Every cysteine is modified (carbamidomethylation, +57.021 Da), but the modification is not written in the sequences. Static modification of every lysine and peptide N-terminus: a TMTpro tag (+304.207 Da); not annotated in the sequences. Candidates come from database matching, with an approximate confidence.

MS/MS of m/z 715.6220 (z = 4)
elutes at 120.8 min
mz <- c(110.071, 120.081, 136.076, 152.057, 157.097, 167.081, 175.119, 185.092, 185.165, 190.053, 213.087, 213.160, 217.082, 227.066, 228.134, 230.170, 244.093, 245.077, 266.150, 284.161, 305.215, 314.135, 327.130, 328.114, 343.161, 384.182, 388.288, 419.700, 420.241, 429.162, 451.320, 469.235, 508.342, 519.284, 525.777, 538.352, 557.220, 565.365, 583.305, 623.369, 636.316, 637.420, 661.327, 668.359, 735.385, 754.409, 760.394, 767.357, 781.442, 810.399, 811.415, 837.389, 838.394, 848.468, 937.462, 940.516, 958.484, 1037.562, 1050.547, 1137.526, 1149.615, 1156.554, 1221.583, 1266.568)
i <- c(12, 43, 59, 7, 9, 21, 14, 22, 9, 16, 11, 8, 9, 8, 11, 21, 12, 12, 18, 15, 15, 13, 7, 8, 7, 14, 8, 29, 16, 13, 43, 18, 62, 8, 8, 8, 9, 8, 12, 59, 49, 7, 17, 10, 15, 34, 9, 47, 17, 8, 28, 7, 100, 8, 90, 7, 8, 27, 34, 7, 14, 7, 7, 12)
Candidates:
1. DSEMAVIVQDTETVPSVMDGK | confident
Elemental formula: C109[13C]14H205N25[15N]4O43S2; Error: +1.8 ppm; Explained intensity: 59%; Source protein: Phospholipase D1 (PLD1, Q13393); Residues: 924-944; Protein's organism: Homo sapiens; Residues whose order the peaks leave open: S2-E3, Q9-V14, S16-V17
Ions assigned: y1 at 451.320; y2 at 508.342; y3 at 623.369; y4 at 754.409; y6 at 940.516; y7 at 1037.562; y7(2+) at 519.284; b1 at 420.241; b3 at 636.316; b4 at 767.357; b5 at 838.394; b6 at 937.462; b7 at 1050.547; b8 at 1149.615; a5 at 810.399; int. PS-CO at 157.097; int. PS-H2O at 167.081; int. PS at 185.092; int. VI-CO at 185.165; int. VI at 213.160; int. SE at 217.082; int. VQ at 228.134; int. QD at 244.093; int. VPS-H2O at 266.150; int. VPS at 284.161; int. VQD at 343.161; cleaved tag at 305.215

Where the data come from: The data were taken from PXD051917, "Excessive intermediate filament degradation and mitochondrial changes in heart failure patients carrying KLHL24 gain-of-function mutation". This sample is of Homo sapiens origin. Cardiomyocytes were lysed in SDS, reduced, alkylated, digested with trypsin, labelled with TMTpro, pooled and split into 20 high-pH fractions. FFPE heart tissue was digested label-free. Both were run on nanoLC C18 with Orbitrap Exploris 480 DDA. Protease: trypsin. The peptide ions were fragmented by HCD; the mass spectrometer was Orbitrap Exploris 480.